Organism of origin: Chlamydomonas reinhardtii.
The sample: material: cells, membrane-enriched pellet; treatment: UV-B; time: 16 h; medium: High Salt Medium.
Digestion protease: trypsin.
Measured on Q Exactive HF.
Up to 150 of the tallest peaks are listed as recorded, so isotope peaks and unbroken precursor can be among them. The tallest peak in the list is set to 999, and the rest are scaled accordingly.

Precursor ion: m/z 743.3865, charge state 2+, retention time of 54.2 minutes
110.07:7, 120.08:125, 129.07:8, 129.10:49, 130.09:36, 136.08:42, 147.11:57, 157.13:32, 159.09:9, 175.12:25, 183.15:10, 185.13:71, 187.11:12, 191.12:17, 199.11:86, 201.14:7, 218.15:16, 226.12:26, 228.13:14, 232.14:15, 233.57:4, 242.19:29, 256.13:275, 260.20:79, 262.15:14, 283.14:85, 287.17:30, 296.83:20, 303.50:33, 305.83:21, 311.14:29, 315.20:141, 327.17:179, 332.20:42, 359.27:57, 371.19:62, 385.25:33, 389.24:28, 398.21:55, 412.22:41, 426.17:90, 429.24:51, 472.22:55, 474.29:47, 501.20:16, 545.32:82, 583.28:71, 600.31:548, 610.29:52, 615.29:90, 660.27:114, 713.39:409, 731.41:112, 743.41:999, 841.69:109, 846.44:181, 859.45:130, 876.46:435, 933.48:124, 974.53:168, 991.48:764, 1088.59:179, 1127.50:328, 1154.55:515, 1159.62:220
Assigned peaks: 129.10 is y1-H2O, 130.09 is y1-NH3, 147.11 is y1, 159.09 is Imm-W, 199.11 is b2, 228.13 is a3, 242.19 is y2-H2O, 256.13 is b3, 260.20 is y2, 327.17 is b4, 359.27 is y3, 398.21 is b5, 472.22 is internal-WADV, 474.29 is y4, 545.32 is y5, 713.39 is y6-H2O, 731.41 is y6, 1088.59 is y9, 1127.50 is b11, 1159.62 is y10
Top hit: [+27.9949]-VAGAADNKWADVLK
ID confidence: fairly high, 90%
Mods: formylation on the N-terminus; Theoretical neutral mass: 1484.7623 Da; Explained intensity: 30%; Bonds covered: 10 of 13; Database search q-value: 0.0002; Species: Chlamydomonas reinhardtii